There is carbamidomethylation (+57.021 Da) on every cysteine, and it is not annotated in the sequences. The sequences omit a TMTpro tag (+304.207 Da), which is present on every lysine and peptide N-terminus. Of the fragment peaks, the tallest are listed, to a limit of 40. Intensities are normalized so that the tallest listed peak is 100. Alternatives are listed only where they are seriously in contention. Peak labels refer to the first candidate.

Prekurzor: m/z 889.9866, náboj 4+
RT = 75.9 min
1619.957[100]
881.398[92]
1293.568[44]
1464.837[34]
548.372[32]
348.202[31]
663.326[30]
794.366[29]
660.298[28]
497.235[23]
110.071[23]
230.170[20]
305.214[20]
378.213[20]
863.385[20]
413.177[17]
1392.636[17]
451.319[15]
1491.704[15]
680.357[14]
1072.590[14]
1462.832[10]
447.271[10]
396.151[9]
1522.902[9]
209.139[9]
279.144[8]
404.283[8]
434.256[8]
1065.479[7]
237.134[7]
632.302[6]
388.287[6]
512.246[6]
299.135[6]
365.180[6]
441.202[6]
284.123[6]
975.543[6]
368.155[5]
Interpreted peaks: 451.319: y1 +K; 548.372: y2 +P; 1522.902: y8; 1619.957: y9 +P; 434.256: b1 +E; 663.326: b3 +ND; 794.366: b4 +M; 881.398: b5 +S; 1065.479: b7 +PS; 1293.568: b9 +NN; 1392.636: b10 +V; 1491.704: b11 +V; 863.385: b5-H2O; 209.139: internal HV-CO; 237.134: internal HV; 299.135: internal PSN; 348.202: internal PIH; 413.177: internal PSNN; 447.271: internal VPIH; 512.246: internal PSNNV; 975.543: internal PTTENK; 110.071: imm. H; 305.214: whole tag
Peptide candidates:
1. ENDMSPSNNVVPIHVPPTTENKPK - 99%
Elemental formula: C137[13C]21H257N35[15N]6O48S
Precursor mass error: -0.1 ppm
Intensity explained: 71%
Neutral mass: 3555.917 Da

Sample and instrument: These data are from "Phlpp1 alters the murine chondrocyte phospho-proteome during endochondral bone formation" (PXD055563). Biological source: Mus musculus. Sample details: material: chondrocytes; extract: total protein (unenriched); fraction: 04. The peptides come from proteins digested with trypsin. Instrument | Orbitrap Fusion Lumos.